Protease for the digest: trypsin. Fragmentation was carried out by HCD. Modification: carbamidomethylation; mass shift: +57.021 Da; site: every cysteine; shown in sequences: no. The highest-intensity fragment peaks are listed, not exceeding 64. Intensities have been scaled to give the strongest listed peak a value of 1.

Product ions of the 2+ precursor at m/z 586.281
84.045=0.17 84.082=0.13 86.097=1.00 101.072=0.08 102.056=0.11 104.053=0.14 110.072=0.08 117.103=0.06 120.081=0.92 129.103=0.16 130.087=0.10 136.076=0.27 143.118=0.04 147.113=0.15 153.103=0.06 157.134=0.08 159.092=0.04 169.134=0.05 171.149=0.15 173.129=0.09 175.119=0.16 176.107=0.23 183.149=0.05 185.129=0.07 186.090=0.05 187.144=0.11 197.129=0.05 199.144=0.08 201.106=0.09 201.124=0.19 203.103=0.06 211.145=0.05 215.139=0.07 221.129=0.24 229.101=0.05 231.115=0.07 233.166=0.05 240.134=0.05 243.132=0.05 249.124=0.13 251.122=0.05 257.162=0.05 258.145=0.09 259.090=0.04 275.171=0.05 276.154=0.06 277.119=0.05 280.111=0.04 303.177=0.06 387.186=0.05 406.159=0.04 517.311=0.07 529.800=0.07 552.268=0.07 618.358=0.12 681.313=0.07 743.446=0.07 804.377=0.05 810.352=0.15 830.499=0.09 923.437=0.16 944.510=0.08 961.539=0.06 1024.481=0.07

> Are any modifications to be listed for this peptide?
No, nothing to report.

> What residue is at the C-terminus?
Residue: lysine (K).

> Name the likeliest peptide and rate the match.
1. FTIEEFEEK (very high)

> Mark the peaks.
84.05: imm. E-18, 84.08: imm. K-17, 86.10: imm. L/I, 102.06: imm. E, 120.08: imm. F, 129.10: y_1-18, 130.09: y_1-17, 147.11: y_1, 187.14: int(TI-28), 197.13: int(TI-18), 215.14: int(TI), 221.13: a_2, 231.12: b_2-18, 243.13: int(IE), 249.12: b_2, 258.15: y_2-18, 276.15: y_2, 277.12: int(EF), 387.19: y_3-18, 406.16: int(EEF), 552.27: y_4, 681.31: y_5, 810.35: y_6, 923.44: y_7, 1024.48: y_8

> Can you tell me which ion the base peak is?
The ion at m/z 86.097 is imm. L/I, corresponding to the immonium ion of leucine or isoleucine.

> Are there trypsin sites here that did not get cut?
There are none.